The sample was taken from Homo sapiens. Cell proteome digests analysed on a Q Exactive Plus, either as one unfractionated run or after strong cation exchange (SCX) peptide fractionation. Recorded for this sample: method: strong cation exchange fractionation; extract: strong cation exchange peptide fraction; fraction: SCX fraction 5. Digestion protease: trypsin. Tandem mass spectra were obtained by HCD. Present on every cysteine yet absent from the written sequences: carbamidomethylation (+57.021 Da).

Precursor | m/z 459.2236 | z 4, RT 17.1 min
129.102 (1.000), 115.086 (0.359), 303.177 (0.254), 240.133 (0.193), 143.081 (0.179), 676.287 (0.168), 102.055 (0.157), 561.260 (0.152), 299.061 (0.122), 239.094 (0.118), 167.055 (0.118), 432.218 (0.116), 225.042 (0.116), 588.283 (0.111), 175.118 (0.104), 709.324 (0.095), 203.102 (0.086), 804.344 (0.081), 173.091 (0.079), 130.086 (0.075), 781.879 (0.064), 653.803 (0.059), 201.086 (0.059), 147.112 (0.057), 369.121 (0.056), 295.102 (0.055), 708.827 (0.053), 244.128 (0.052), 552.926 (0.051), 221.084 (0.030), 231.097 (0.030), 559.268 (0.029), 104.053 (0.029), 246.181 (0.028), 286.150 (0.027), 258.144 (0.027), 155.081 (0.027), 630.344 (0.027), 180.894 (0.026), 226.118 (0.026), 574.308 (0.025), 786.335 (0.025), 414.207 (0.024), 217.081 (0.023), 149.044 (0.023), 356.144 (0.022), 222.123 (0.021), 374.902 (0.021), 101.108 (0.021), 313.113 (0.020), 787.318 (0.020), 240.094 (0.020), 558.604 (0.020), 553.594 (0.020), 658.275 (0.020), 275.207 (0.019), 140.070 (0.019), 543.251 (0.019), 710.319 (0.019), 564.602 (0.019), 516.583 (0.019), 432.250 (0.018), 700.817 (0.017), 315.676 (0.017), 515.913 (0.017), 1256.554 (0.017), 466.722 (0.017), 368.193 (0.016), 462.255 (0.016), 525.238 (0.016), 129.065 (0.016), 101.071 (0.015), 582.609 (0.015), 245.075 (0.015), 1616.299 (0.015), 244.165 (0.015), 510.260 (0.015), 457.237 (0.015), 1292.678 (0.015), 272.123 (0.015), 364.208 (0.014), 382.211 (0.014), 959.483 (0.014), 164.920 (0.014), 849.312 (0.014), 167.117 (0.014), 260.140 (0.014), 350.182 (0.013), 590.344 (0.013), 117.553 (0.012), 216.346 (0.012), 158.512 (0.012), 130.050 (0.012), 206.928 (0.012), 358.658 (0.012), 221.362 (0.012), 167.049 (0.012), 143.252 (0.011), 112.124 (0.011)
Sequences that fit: {"AAEKQMKDKQDEEQR": "99%"}
Modified residues: none
Chemical formula: C73H124N24O29S
Error: -1.8 ppm
Backbone bonds with an ion: 11 of 14
Taxon: Homo sapiens
Precursor neutral mass: 1832.865 Da
Residues whose order the peaks leave open: K4-Q5, K7-D8
Assignments: 101.071: imm. Q, 101.108: imm. K, 102.055: imm. E, 104.053: imm. M, 115.086: a2, 143.081: b2, 175.118: y1, 244.128: a3, 272.123: b3, 286.150: y2-NH3, 303.177: y2, 414.207: y3-H2O, 432.218: y3, 457.237: int(AEKQ), 466.722: y7^2, 510.260: b5-H2O, 543.251: y4-H2O, 561.260: y4, 564.602: y13^3, 588.283: y9^2, 653.803: y10^2, 658.275: y5-H2O, 676.287: y5, 708.827: y11-H2O^2, 709.324: y11-NH3^2, 781.879: y12^2, 786.335: y6-H2O, 787.318: y6-NH3, 804.344: y6